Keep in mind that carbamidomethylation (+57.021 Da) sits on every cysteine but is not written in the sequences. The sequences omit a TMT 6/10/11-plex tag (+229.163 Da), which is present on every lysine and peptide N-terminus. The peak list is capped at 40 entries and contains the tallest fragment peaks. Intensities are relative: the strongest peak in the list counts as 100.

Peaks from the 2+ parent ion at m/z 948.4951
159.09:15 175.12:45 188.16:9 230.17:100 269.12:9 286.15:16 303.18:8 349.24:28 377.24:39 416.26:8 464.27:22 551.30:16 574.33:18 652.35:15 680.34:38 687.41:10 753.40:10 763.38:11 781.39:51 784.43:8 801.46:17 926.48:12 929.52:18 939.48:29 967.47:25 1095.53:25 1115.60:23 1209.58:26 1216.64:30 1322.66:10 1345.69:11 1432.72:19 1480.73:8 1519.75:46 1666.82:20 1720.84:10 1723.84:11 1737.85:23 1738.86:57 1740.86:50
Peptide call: FSSETWQNLGTLQR (prob. 0.99)
Modifications: only the fixed ones; Chemical formula: C81[13C]4H131N22[15N]O26; Monoisotopic mass: 1894.9740 Da; Error: +0.9 ppm; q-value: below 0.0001; From protein: Putative protein-lysine deacylase ABHD14B (Abhd14b, Q8VCR7); Location: 43-56; Protein's organism: Mus musculus; Precursor neutral mass: 1894.976 Da; Order not fixed by the main ion series: G10-T11
Fragment assignments:
159.09 15 immonium W
175.12 45 y1
188.16 9 n/a
230.17 100 tag ion
269.12 9 n/a
286.15 16 y2-NH3
303.18 8 y2
349.24 28 a1
377.24 39 b1
416.26 8 y3
464.27 22 b2
551.30 16 b3
574.33 18 y5
652.35 15 a4
680.34 38 b4
687.41 10 y6
753.40 10 a5
763.38 11 b5-H2O
781.39 51 b5
784.43 8 y7-NH3
801.46 17 y7
926.48 12 n/a
929.52 18 y8
939.48 29 precursor-H2O++
967.47 25 b6
1095.53 25 b7
1115.60 23 y9
1209.58 26 b8
1216.64 30 y10
1322.66 10 b9
1345.69 11 y11
1432.72 19 y12
1480.73 8 b11
1519.75 46 y13
1666.82 20 n/a
1720.84 10 n/a
1723.84 11 n/a
1737.85 23 n/a
1738.86 57 n/a
1740.86 50 n/a

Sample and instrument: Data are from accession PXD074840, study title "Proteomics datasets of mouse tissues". Origin (species): Mus musculus. Sample details: strain: C57BL/6N; sex: male and female mixed in TMT set. Proteolysis was carried out with trypsin. For these measurements the instrument was Orbitrap Exploris 240 and fragmentation was done by HCD.